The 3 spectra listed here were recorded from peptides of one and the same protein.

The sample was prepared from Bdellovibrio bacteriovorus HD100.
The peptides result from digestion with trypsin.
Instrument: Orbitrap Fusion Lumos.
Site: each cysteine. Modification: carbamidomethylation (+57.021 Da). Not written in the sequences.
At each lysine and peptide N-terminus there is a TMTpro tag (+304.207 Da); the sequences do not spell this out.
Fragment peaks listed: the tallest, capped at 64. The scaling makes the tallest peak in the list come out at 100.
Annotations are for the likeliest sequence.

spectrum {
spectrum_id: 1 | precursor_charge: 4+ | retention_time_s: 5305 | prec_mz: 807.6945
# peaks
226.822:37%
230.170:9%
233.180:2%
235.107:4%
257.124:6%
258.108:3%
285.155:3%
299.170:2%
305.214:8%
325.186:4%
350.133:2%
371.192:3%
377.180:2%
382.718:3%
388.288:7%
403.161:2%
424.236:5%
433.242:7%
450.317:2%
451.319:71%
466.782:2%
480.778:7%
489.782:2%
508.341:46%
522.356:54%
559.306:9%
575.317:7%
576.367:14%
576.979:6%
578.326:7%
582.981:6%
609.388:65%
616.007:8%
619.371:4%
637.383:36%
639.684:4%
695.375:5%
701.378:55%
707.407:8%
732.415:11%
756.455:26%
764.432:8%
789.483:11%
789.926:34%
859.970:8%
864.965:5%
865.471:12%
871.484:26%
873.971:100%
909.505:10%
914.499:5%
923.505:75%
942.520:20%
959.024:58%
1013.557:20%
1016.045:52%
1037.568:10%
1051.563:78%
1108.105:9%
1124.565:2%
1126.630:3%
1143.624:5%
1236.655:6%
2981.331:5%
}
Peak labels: 451.32 (y1+ +K), 522.36 (y2+ +A), 609.39 (y3+ +S), 756.46 (y4+ +F), 871.48 (y5+ +D), 942.52 (y6+ +A), 1013.56 (y7+ +A), 1126.63 (y8+ +I), 576.37 (b3+ +GTL), 707.41 (b4+ +M), 764.43 (b5+ +G), 865.47 (b6+ +T), 732.42 (b11++), 789.93 (b12++ +D), 873.97 (b14++ +PA), 923.51 (b15++ +V), 959.02 (b16++ +A), 1016.05 (b17++ +N), 1051.56 (b18++ +A), 1108.11 (b19++ +I), 1143.62 (b20++ +A), 1236.66 (b22++ +AD), 864.97 (b14-H2O++), 914.50 (b15-H2O++), 235.11 (int. FS), 257.12 (int. ANA), 258.11 (int. AAD), 285.16 (int. VAN), 299.17 (int. NAI), 350.13 (int. DFS), 371.19 (int. IAAD), 305.21 (tag ion)
Top candidate: GTLMGTLDTIRDPAVANAIAADFSAK (99%)

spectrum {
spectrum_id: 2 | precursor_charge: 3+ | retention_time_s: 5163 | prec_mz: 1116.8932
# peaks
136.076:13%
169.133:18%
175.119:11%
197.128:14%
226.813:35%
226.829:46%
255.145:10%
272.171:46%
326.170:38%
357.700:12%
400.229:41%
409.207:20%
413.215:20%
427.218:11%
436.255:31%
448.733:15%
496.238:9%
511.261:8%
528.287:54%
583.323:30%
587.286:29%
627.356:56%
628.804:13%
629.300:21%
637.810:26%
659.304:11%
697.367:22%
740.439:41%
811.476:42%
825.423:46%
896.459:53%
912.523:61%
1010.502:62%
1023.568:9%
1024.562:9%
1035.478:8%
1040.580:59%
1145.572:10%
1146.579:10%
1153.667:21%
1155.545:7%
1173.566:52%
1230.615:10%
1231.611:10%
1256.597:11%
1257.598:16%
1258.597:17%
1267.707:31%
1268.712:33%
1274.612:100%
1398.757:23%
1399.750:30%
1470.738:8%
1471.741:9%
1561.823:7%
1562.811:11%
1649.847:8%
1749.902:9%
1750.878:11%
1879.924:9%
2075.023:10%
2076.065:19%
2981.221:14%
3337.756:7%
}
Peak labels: 175.12 (y1+ +R), 272.17 (y2+ +P), 400.23 (y3+ +Q), 528.29 (y4+ +Q), 627.36 (y5+ +V), 740.44 (y6+ +L), 811.48 (y7+ +A), 912.52 (y8+ +T), 1040.58 (y9+ +Q), 1153.67 (y10+ +L), 1267.71 (y11+ +N), 1398.76 (y12+ +M), 1561.82 (y13+ +Y), 1749.90 (y15+ +TS), 436.26 (b1+ +M), 583.32 (b2+ +F), 697.37 (b3+ +N), 825.42 (b4+ +Q), 896.46 (b5+ +A), 1010.50 (b6+ +N), 1173.57 (b7+ +Y), 1274.61 (b8+ +T), 1470.74 (b10+ +PV), 255.15 (y2-NH3+), 511.26 (y4-NH3+), 1155.55 (b7-H2O+), 1256.60 (b8-H2O+), 1257.60 (b8-NH3+), 1145.57 (a7+), 169.13 (int. PV-CO), 197.13 (int. PV), 326.17 (int. PVE), 427.22 (int. TPVE), 136.08 (Imm-Y), 1146.58 (a7+ 13C), 1258.60 (b8-NH3+ 13C), 1268.71 (y11+ 13C), 1399.75 (y12+ 13C), 1471.74 (b10+ 13C)
Top candidate: MFNQANYTPVETSYMNLQTALVQQPR (99%)

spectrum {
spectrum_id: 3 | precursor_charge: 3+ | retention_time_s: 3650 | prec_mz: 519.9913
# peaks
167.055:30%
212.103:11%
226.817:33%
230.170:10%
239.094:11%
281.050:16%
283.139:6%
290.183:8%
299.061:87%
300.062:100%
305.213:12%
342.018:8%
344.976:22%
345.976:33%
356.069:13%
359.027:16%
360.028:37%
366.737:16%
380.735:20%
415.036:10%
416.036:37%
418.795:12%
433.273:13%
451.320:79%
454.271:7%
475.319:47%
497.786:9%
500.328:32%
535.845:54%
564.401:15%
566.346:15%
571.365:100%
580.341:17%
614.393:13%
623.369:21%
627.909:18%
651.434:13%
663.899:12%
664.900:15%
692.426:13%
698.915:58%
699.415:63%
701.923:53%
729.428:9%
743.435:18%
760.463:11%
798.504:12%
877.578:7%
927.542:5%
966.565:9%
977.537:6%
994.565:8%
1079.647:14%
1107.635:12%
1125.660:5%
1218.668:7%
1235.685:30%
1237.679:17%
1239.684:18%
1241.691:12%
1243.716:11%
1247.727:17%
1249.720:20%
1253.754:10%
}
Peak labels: 451.32 (y1+ +K), 564.40 (y2+ +L), 651.43 (y3+ +S), 798.50 (y4+ +F), 927.54 (y5+ +E), 760.46 (b4+), 380.74 (b4++), 454.27 (b5++ +F), 994.57 (b6+ +S), 497.79 (b6++), 1107.64 (b7+ +L), 1079.65 (y7-H2O+), 614.39 (b3-NH3+), 743.44 (b4-NH3+), 977.54 (b6-NH3+), 966.57 (a6+), 305.21 (tag ion)
Top candidate: RAVEFSLK (99%)

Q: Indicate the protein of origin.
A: DUF1585 domain-containing protein (Bd2532, Q6MK78).

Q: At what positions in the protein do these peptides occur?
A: MFNQANYTPVETSYMNLQTALVQQPR (140-165), RAVEFSLK (216-223), GTLMGTLDTIRDPAVANAIAADFSAK (358-383).

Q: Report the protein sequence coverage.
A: 60 of the 616 residues, or 10%.